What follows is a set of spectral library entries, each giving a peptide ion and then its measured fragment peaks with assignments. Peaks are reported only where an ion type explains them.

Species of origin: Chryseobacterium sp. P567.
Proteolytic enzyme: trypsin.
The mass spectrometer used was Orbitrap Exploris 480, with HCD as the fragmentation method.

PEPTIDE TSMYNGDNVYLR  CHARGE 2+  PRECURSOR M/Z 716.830
136.076 48 imm(Y)
161.092 34 a2
171.076 16 b2-H2O
175.119 36 y1
189.087 38 b2
278.113 7 YN internal
288.203 13 y2
302.117 31 b3-H2O
320.128 7 b3
434.240 8 y3-NH3
451.266 26 y3
550.335 10 y4
664.377 61 y5
779.404 15 y6
836.425 66 y7
933.441 21 y8-NH3
950.468 100 y8
1096.506 16 y9-NH3
1113.532 81 y9
1244.572 20 y10
Confidence in the match: high, 99%